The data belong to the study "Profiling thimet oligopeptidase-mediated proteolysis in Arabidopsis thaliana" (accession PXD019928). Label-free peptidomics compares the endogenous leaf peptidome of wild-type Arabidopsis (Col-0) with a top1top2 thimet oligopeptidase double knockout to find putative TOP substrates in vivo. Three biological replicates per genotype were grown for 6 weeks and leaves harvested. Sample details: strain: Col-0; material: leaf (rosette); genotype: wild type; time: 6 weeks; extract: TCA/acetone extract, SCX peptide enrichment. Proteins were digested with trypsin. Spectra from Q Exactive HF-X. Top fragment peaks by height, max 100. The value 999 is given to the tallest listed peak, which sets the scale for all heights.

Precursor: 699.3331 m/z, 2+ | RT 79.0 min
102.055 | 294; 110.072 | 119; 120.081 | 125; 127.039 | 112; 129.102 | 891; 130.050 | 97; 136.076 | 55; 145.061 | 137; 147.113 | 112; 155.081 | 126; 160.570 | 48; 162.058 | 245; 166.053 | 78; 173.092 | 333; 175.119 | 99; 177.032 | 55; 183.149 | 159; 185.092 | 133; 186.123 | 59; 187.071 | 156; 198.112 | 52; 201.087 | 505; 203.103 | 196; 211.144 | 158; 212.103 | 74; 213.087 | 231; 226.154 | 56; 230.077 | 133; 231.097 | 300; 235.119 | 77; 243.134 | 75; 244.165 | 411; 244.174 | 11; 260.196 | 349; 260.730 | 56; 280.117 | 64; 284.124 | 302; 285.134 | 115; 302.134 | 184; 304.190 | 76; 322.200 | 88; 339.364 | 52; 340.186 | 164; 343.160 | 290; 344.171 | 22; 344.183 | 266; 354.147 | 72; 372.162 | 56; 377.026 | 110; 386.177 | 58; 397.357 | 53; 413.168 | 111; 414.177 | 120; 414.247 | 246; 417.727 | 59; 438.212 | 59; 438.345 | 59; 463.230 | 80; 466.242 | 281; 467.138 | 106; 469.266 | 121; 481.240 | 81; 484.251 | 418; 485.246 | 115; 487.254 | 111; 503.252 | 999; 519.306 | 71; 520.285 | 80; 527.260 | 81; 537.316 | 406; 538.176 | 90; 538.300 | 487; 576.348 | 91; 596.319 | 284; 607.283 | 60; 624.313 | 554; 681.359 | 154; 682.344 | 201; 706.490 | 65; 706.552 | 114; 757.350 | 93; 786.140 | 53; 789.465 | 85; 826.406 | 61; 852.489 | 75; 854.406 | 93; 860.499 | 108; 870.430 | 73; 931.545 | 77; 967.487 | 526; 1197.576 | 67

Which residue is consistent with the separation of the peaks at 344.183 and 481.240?
The separation is 137.057, consistent with histidine (H) at residue mass 137.059.

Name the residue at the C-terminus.
Aspartate, D.

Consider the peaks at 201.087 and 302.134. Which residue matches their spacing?
The gap comes to 101.047. The residue that fits is threonine (T), residue mass 101.048.

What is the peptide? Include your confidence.
AETEPLEFHPLD
Probability: 0.98

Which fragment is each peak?
y3 at 344.183, y4 at 481.240, y6 at 757.350, y7 at 870.430, y8 at 967.487, y8++ at 484.251, y10 at 1197.576, b2 at 201.087, b3 at 302.134, y4-H2O at 463.230, b3-H2O at 284.124, b4-H2O at 413.168, a2 at 173.092, int. EPL at 340.186, int. EFH at 414.177, int. PLEF at 487.254, int. LEFH at 527.260, int. PLEFH at 624.313, immonium E at 102.055, immonium H at 110.072, immonium F at 120.081

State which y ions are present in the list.
y3, y4, y6, y7, y8 and y10.